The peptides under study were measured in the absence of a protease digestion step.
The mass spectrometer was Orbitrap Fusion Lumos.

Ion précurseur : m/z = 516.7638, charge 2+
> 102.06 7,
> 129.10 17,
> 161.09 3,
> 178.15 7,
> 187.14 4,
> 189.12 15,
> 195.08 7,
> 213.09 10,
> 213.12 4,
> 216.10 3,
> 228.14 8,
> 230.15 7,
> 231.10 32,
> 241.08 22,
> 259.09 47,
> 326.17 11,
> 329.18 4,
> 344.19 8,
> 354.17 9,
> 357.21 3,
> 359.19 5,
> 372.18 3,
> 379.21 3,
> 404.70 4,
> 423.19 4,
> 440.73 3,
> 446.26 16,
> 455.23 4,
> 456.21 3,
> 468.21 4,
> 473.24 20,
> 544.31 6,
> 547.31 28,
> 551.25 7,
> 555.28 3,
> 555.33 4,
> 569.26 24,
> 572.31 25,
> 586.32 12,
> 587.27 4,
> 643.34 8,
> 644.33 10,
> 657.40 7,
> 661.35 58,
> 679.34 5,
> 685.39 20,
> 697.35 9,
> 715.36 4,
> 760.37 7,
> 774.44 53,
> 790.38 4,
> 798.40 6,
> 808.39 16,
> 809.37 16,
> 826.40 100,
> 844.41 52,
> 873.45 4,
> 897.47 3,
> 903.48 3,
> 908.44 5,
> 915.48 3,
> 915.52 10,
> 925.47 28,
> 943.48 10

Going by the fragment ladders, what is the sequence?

Taking the precursor at m/z 516.7638 with its charge of 2+, we get a neutral mass of 1031.513 Da.

Beginning at water plus a proton (19.018), read the y ions from the C-terminus:
y2 189.12: +170.10 = possibly A + V, or G + L/I
y4 446.26: +257.14 = possibly E + K, or R + T
y5 547.31: +101.05 = T
y6 661.35: +114.04 = N
y7 774.44: +113.09 = L/I
y8 903.48: +129.04 = E
Spacing between the final y ion and MH+: 129.04 = E

b series, read from the N-terminus, starting from a proton (1.007):
b2 259.09: +258.08 = a mass that would fit E + E
b3 372.18: +113.09 = L/I
b5 587.27: +215.09 = possibly N + T, or Q + S
b6 715.36: +128.09 = K
b7 844.41: +129.05 = E
b8 943.48: +99.07 = V
The gap from the last b ion to the whole peptide (MH+, less water) is 71.03, which corresponds to A

So the match is EEINTKEVA, and its mass works out to 1031.514 Da. These steps cannot tell L from I.

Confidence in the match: 99%
Interpreted peaks: b7-H2O 826.40; y6 661.35; y7 774.44; b7 844.41; b2 259.09; a2 231.10; y5 547.31; b8-H2O 925.47; b5-H2O 569.26; b2-H2O 241.08; int(NTKE) 473.24; y4 446.26; y2 189.12; y6-NH3 644.33; b8 943.48; b6-H2O 697.35; b3-H2O 354.17; int(IN) 228.14; y6-H2O 643.34; int(NTK) 344.19; a1 102.06; int(TK) 230.15; int(TKE) 359.19; b6 715.36; int(INT) 329.18; b4-H2O 468.21; b5 587.27; y7-NH3^2 379.21; a8 915.48; y8 903.48; int(KEV) 357.21; int(NT) 216.10; b3 372.18